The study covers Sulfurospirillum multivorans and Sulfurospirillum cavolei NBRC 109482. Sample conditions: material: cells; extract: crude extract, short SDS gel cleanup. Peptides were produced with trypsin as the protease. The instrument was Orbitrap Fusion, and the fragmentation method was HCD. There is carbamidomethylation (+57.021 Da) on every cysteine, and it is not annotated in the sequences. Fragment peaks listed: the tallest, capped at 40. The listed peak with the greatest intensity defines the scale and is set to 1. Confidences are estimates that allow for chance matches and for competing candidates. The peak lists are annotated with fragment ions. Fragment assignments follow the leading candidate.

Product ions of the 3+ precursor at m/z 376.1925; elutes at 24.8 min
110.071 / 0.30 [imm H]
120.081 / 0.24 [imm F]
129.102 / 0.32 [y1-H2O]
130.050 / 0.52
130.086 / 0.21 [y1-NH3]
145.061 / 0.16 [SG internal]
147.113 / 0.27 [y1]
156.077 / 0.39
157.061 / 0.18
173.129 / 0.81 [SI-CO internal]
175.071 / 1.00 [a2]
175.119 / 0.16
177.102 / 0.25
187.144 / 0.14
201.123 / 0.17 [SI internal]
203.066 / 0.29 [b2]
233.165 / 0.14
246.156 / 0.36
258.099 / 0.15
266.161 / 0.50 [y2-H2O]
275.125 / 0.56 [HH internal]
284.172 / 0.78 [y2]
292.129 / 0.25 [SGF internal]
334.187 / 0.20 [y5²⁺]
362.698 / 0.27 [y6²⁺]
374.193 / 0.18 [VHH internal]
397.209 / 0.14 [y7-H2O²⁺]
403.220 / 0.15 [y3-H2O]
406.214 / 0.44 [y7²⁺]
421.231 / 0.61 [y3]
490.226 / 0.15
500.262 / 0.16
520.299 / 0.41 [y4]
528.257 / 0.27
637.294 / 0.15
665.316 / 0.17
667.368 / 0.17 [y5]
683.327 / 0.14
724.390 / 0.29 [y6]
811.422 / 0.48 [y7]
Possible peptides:
1. DSISGFVHHK (0.99)
PTMs: none | Chemical formula: C50H75N15O15 | Calculated monoisotopic mass: 1125.5567 Da | Error: -0.9 ppm | Share of listed intensity explained: 73% | Bonds covered: 8 of 9 | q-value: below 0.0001 | Source protein: Methyl-accepting chemotaxis protein (SMUL_1351, A0AA86E2B2) | Residues: 217-226 | Observed mass: 1125.556 Da | Residues whose order the peaks leave open: D1-S2